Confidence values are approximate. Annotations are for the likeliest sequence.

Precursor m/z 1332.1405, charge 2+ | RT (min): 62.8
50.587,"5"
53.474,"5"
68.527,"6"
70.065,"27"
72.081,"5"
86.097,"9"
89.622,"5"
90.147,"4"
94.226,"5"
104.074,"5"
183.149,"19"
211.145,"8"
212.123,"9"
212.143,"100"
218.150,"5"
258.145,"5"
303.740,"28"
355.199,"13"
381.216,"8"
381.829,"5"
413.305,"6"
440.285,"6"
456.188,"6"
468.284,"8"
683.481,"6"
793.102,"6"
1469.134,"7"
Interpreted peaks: 218.15 (y2+), 381.22 (y3+), 258.15 (b3+), 355.20 (b4+), 468.28 (b5+), 456.19 (internal PGWD), 70.07 (imm. P), 72.08 (imm. V), 86.10 (imm. L/I)
Assignment: SGLPIPGWDGNMTTPGATESVDVYAK
Match confidence: low, 60%
Precursor neutral mass: 2662.266 Da

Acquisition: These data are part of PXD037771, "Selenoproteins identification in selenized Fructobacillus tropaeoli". Origin (species): Fructobacillus tropaeoli. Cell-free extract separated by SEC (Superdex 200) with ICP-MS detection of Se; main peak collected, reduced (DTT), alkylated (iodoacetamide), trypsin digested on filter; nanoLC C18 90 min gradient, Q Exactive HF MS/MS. Conditions of this sample: strain: CRL 2034; material: cell-free extract; medium: MRSf; time: 24 h growth; extract: size-exclusion chromatography selenium peak fraction, trypsin digest. Cleavage enzyme: trypsin. Instrument used: Q Exactive HF. Fragmentation used: HCD.